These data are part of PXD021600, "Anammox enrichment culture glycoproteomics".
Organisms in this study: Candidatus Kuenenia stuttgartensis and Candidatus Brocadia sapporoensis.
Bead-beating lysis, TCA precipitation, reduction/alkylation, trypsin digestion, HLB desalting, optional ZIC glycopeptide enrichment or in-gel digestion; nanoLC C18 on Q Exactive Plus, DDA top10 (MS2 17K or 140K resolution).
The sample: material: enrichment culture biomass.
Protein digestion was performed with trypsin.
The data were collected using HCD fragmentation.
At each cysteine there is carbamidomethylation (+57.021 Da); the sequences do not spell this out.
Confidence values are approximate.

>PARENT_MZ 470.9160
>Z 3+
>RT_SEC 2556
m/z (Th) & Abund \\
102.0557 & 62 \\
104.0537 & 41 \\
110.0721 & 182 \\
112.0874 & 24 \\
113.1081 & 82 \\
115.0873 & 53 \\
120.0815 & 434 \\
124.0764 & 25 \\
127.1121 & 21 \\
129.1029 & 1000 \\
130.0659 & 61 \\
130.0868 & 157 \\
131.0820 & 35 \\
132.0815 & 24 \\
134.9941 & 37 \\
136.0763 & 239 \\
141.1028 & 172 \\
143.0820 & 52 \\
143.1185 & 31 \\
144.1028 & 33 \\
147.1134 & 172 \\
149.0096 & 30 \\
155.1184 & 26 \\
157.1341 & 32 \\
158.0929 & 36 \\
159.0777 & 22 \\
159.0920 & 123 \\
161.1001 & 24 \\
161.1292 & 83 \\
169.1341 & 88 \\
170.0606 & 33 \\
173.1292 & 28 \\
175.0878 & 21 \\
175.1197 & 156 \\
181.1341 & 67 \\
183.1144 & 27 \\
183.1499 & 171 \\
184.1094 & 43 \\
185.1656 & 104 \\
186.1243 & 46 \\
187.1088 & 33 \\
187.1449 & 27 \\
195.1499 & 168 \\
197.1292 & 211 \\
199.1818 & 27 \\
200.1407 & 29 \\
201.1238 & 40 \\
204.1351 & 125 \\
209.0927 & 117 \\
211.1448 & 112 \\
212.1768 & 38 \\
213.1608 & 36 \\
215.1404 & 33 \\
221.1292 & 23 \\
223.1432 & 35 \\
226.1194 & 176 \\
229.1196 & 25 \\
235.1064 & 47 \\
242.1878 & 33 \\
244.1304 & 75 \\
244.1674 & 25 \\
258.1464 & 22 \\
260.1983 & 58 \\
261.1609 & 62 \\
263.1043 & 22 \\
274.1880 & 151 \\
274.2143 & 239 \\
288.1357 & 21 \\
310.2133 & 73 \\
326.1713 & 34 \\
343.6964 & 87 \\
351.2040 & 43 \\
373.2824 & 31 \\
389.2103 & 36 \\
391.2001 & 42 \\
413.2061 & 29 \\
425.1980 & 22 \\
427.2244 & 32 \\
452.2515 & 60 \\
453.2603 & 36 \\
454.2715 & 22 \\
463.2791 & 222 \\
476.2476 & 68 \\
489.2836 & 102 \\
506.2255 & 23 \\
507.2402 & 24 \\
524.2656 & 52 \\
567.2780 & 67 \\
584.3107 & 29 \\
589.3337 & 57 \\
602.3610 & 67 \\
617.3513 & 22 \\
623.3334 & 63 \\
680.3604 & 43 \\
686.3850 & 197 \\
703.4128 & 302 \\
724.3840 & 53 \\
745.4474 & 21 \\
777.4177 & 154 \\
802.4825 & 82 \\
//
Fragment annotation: 147.1134 = y(1), 204.1351 = y(2), 351.2040 = y(3), 452.2515 = y(4), 567.2780 = y(5), 680.3604 = y(6), 777.4177 = y(7), 389.2103 = y(7)^2, 453.2603 = y(8)^2, 584.3107 = y(10)^2, 244.1304 = b(2), 391.2001 = b(3), 506.2255 = b(4), 129.1029 = y(1)-18, 130.0868 = y(1)-17, 186.1243 = y(2)-18, 187.1088 = y(2)-17, 226.1194 = b(2)-18, 326.1713 = internal PLD, 454.2715 = internal DKPL, 120.0815 = imm F
Assignment: DKFDKPLDTFGK
How sure: almost certain, 99%
PTMs: none | Elemental formula: C65H99N15O20 | Precursor error: +5.0 ppm | Explained intensity: 34% | Backbone bonds with an ion: 10 of 11 | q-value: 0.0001 | Precursor neutral mass: 1409.726 Da